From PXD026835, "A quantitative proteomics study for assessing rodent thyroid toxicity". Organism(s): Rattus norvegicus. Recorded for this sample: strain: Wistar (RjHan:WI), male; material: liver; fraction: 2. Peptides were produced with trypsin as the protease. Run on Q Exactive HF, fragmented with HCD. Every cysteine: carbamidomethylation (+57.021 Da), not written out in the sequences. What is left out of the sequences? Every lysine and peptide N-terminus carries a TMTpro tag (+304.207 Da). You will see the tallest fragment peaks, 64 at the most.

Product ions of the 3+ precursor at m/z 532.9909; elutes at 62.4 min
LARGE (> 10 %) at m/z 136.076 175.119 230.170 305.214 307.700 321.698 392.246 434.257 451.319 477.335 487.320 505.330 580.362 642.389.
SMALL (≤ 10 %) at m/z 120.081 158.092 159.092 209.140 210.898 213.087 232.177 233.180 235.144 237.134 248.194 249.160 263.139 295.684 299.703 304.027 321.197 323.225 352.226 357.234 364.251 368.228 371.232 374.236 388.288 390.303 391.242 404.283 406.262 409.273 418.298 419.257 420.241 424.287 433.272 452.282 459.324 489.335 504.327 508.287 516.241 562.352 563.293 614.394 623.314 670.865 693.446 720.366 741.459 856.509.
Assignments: 451.319 (y1), 580.362 (y2), 693.446 (y3), 856.509 (y4), 392.246 (b1), 505.330 (b2), 642.389 (b3), 321.698 (b3++), 741.459 (b4), 371.232 (b4++), 562.352 (y2-H2O), 420.241 (y4-NH3++), 487.320 (b2-H2O), 364.251 (a1), 477.335 (a2), 614.394 (a3), 209.140 (internal HV-CO), 235.144 (internal VY-CO), 237.134 (internal HV), 263.139 (internal VY), 136.076 (immonium Y), 305.214 (cleaved tag)
Top hit: SLHVYLEK 0.99
Mods: only the fixed ones
Error: -1.5 ppm
Intensity explained: 64%
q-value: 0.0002
Observed mass: 1595.951 Da